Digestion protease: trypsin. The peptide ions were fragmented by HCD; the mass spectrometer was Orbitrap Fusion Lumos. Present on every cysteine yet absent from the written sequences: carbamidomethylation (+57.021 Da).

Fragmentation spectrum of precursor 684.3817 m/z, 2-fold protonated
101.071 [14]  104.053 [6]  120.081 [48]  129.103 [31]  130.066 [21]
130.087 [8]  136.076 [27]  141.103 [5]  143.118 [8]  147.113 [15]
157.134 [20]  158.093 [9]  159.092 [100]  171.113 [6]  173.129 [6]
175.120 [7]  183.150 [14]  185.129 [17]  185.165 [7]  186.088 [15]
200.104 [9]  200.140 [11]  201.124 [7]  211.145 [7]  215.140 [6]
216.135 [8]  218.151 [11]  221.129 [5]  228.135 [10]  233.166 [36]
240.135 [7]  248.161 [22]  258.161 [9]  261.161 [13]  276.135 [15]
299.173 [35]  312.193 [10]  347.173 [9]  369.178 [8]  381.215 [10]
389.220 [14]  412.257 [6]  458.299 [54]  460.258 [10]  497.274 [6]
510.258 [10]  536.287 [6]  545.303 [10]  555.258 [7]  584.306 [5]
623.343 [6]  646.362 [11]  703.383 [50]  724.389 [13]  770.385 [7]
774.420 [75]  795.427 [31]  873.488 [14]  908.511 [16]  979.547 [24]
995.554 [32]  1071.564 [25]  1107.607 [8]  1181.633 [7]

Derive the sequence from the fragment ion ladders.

The precursor has m/z 684.3817 and charge 2+, which gives a neutral mass of 1366.749 Da.

From a start of water plus a proton (19.018), the y ions read from the C-terminal end:
y1 147.113: +128.095 = K
y2 218.151: +71.038 = A
y3 381.215: +163.064 = Y
y4 510.258: +129.043 = E
y5 623.343: +113.085 = L/I
y6 724.389: +101.046 = T
y7 795.427: +71.038 = A
y8 908.511: +113.084 = L/I
y9 979.547: +71.036 = A
y10 1107.607: +128.060 = Q
Last y ion to MH+: 260.15 = maybe F + L/I; order not shown

b series (read from the N-terminus; start 1.007, a proton):
b2 261.161: +260.154 = maybe F + L/I; order not shown
b3 389.220: +128.059 = Q
b4 460.258: +71.038 = A

From these steps alone: <gap 260.154>QALATLEYAK. I and L are not distinguished.

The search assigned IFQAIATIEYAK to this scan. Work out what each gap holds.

The gap of 260.154 is IF, calculated 260.152.
Total: 1366.750 Da calculated, 1366.749 Da from the precursor.

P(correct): 0.99
Labelled peaks:
Imm-Q: 101.071
Imm-F: 120.081
y1-H2O: 129.103
y1-NH3: 130.087
Imm-Y: 136.076
y1: 147.113
y2-H2O: 200.140
y2-NH3: 201.124
y2: 218.151
a2: 233.166
b2: 261.161
internal-FQA: 347.173
y3: 381.215
b3: 389.220
b4: 460.258
y4: 510.258
y10-H2O(2+): 545.303
y5: 623.343
y6: 724.389
y7: 795.427
y8: 908.511
y9: 979.547
y10: 1107.607